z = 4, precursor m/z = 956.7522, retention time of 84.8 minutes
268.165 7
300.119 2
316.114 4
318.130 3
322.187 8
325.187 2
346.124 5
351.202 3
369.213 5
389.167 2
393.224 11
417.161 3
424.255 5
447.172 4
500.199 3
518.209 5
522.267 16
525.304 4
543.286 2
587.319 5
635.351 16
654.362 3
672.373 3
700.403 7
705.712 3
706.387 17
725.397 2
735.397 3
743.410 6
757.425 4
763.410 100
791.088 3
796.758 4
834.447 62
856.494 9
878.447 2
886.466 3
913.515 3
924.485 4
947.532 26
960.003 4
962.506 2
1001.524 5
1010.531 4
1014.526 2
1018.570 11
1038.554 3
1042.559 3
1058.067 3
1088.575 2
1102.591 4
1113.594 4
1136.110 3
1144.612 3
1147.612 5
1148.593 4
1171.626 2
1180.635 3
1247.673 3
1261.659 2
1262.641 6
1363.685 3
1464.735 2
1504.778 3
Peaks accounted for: 322.187 [y2] | 393.224 [y3] | 522.267 [y4] | 635.351 [y5] | 706.387 [y6] | 763.410 [y7] | 834.447 [y8] | 947.532 [y9] | 1018.570 [y10] | 1147.612 [y11] | 1262.641 [y12] | 1363.685 [y13] | 1464.735 [y14] | 424.255 [b5] | 525.304 [b6] | 672.373 [b7] | 743.410 [b8] | 856.494 [b9] | 913.515 [b10] | 1042.559 [b11] | 1113.594 [b12] | 1088.575 [b24^2] | 1180.635 [b26^2] | 654.362 [b7-H2O] | 725.397 [b8-H2O] | 1136.110 [b25-H2O^2] | 1171.626 [b26-H2O^2] | 268.165 [internal-PVA] | 300.119 [internal-TTD-H2O] | 316.114 [internal-DEA] | 318.130 [internal-TTD] | 346.124 [internal-TDE] | 369.213 [internal-PVAT] | 389.167 [internal-ATTD] | 417.161 [internal-TDEA] | 447.172 [internal-TTDE] | 587.319 [internal-PVATFA]
Candidate: GVPVATFAIGEAGAAN(+0.98)AALHAIATLATTDEALAGALEAFR (0.80)
Neutral mass: 3822.980 Da

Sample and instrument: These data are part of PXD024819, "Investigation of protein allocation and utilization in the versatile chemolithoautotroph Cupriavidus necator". Source organism: Cupriavidus necator H16. Sample conditions: strain: H16 (DSM 428); genome: GCA_000009285.2; material: whole cells; setting: chemostat steady state; medium: minimal medium, ammonium limitation (fructose carbon source); dilution rate: 0.25 per hour. Protease used: trypsin. Instrument: Q Exactive HF (fragmentation by HCD).